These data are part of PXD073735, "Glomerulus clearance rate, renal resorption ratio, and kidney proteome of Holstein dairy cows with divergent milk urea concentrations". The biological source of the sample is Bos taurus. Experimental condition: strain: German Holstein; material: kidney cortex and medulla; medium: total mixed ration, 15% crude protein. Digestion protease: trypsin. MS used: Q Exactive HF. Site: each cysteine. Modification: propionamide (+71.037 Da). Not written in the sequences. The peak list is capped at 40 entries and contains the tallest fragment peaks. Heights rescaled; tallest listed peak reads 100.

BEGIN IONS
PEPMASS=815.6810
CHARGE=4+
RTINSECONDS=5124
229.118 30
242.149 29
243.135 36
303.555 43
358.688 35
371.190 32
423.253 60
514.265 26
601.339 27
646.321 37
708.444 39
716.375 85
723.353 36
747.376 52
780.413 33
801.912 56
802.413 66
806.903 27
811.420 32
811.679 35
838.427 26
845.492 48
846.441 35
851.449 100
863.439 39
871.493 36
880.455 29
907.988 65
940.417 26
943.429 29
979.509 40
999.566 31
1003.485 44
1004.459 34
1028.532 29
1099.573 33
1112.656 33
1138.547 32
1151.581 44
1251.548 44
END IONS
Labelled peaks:
y8	1003.485
y12(2+)	723.353
y17(2+)	979.509
y20(2+) +DQT	1151.581
b2 +LE	243.135
b6	708.444
b7 +H	845.492
b7(2+)	423.253
b10(2+) +IDQ	601.339
b14(2+)	801.912
b15(2+) +V	851.449
b16(2+) +L	907.988
prec-NH3(4+)	811.420
b14(2+) M+1	802.413
prec-NH3(4+) M+1	811.679
Call: LERPVIHIDQTGENVLVETLNHELYEAK (confidence 90%)
Intensity explained: 45%
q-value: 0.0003
From protein: Amine oxidase [flavin-containing] B (MAOB, P56560)
Protein positions: 231-258
Protein's organism: Bos taurus
Order not fixed by the main ion series: L1-E2, R3-I6, D9-Q10, G12-N14, V17-L20, N21-K28